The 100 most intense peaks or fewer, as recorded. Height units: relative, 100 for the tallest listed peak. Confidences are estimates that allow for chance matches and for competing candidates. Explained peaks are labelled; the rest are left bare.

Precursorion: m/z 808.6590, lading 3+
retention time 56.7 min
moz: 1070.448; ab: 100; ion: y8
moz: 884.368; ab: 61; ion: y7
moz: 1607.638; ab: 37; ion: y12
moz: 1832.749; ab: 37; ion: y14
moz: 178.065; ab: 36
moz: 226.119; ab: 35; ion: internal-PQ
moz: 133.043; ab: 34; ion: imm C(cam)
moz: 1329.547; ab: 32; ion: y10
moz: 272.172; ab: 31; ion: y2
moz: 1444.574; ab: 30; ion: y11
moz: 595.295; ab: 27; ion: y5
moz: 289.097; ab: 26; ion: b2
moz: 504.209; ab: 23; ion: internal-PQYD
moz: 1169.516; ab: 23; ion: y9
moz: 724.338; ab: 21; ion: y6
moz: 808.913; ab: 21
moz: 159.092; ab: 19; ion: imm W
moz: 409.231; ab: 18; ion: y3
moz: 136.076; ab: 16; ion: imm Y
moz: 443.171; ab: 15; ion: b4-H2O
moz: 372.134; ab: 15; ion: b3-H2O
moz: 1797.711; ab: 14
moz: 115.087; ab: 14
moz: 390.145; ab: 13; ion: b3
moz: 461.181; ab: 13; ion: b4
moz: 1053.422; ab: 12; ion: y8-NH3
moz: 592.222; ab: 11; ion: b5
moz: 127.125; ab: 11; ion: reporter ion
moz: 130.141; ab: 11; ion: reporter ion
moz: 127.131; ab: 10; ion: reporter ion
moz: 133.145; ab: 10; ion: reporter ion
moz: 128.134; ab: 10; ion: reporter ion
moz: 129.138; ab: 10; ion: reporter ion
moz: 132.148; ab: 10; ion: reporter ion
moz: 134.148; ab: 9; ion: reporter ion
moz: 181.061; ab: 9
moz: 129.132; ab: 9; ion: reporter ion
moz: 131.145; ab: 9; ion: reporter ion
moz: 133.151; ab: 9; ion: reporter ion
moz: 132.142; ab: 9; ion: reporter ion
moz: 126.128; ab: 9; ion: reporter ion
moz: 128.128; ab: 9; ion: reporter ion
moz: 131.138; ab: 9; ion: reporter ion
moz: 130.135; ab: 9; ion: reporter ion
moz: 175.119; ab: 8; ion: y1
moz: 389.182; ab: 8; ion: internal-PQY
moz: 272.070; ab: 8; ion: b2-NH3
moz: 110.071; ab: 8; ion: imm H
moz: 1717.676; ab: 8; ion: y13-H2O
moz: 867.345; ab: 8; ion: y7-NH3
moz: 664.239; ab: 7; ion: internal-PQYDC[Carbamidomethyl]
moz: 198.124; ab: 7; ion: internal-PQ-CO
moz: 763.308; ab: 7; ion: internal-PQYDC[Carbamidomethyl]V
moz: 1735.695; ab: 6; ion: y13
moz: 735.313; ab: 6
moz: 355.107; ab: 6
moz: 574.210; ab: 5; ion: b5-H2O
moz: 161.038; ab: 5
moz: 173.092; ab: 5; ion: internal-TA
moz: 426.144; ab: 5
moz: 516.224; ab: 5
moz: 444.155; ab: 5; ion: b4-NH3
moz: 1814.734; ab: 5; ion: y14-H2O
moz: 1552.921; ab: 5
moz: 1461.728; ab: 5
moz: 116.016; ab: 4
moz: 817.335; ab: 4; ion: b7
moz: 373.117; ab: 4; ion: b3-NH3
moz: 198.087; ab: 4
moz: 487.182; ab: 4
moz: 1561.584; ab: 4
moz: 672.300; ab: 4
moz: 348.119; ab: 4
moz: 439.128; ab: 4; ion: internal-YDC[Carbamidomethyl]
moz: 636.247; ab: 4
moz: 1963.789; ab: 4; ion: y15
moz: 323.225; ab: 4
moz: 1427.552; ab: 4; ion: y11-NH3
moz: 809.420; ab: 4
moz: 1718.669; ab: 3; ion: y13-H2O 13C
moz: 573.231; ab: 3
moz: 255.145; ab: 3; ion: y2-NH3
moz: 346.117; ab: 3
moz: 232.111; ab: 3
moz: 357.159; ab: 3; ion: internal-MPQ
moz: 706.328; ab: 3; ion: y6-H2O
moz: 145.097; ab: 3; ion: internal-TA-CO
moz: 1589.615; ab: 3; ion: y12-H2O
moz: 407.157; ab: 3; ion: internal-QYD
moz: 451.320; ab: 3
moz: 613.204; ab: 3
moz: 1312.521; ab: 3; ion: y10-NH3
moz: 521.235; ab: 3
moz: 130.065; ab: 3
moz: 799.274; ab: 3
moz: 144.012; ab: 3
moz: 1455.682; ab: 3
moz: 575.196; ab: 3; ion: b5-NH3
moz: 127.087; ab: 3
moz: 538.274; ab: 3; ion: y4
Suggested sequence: C[Carbamidomethyl]QTAMPQYDC[Carbamidomethyl]VWC[Carbamidomethyl]EGEHPR
Match confidence: secure
Other possibilities: none close
PTMs: carbamidomethylation on C1, carbamidomethylation on C10 and carbamidomethylation on C13
Chemical formula: C100H146N30O33S4
Bond coverage: 17 of 18
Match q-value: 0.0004
Observed mass: 2422.955 Da

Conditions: The analysed material came from Rattus norvegicus. Sample details: material: hippocampus; time: young adult (8 weeks old at start); tmt mix: ethanol gavage and water gavage rats; fraction: 3. Protease used: trypsin. Mass spectrometer: Q Exactive HF.